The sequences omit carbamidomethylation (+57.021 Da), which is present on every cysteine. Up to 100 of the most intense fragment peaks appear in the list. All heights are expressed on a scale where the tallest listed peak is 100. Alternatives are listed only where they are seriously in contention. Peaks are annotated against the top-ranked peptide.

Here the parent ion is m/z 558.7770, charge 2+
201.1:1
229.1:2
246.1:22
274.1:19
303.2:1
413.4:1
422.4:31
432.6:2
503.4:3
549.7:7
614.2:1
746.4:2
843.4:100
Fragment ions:
ion	m/z
y2 +QR	303.2
y4 +AE	503.4
y7 +GSV	746.4
y8 +P	843.4
y8²⁺	422.4
b2 +CI	274.1
a2	246.1
p-H2O²⁺	549.7
Sequence: CIPGSVAEQR
Match confidence: 0.99
Modified residues: only the fixed ones | Theoretical neutral mass: 1115.5393 Da | Measured neutral mass: 1115.539 Da | Termini: one end was not made by the enzyme

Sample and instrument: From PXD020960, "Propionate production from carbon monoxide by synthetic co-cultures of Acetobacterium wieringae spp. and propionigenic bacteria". Species listed for the study: Acetobacterium wieringae and Anaerotignum neopropionicum DSM 3847. Sample conditions: strain: Acetobacterium wieringae strain JM + Anaerotignum neopropionicum DSM 3847; material: cell pellet; treatment: carbon monoxide with 20 mM acetate; medium: basal medium with 1 mM formate, 0.1 g/L yeast extract, 20 mM acetate, CO/N2/CO2 (50:30:20) headspace; time: day 4; extract: SDS lysate, in-gel trypsin digest; fraction: gel slice 2. Cleavage enzyme: trypsin. The fragmentation method was CID, and the measurements were made on LTQ Orbitrap. Fragment m/z values are accurate only to about 0.5.